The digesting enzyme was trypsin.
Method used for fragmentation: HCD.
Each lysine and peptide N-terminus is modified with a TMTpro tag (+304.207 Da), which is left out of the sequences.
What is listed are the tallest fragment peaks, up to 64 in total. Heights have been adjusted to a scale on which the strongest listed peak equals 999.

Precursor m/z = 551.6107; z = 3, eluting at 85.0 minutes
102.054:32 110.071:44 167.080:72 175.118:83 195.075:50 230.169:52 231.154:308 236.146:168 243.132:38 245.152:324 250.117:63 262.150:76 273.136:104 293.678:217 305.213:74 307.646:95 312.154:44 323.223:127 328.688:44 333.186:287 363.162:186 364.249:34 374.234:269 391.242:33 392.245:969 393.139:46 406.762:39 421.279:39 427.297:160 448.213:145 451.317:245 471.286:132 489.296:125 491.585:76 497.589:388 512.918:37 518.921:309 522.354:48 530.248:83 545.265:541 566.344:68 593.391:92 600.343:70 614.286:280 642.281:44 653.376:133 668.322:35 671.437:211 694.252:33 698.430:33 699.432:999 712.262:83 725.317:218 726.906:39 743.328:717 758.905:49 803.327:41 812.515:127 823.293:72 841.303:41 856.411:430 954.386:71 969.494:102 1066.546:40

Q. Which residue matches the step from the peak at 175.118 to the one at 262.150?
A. It works out to 87.032, which fits serine (S) (residue mass 87.032).

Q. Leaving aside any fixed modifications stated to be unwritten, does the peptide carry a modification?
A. Yes. Reportable: phosphorylation on S7.

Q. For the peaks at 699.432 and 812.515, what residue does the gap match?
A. Here the gap is 113.083, a match for leucine or isoleucine (L/I) with its residue mass of 113.084.

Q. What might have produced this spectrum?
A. SPPLLES[Phospho]PDASR (prob. 99%)

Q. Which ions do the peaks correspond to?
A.
102.054  Imm-E
175.118  y1
243.132  internal LE
262.150  y2
273.136  y5²⁺
305.213  intact tag
307.646  y6-H3PO4²⁺
333.186  y3
364.249  a1
392.245  b1
421.279  internal PPLL
448.213  y4
471.286  b2-H2O
489.296  b2
545.265  y5
614.286  y6-H3PO4
671.437  a4
694.252  y6-H2O
699.432  b4
712.262  y6
743.328  y7-H3PO4
812.515  b5
823.293  y7-H2O
841.303  y7
856.411  y8-H3PO4
954.386  y8
969.494  y9-H3PO4
1066.546  y10-H3PO4

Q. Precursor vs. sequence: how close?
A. theoretical_mz=551.6120; error=-2.4 ppm.

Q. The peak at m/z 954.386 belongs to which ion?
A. The ion observed at m/z 954.386 is y8. It represents the last 8 residues (LESPDASR), charge 1+.

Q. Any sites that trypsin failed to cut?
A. No missed cleavages.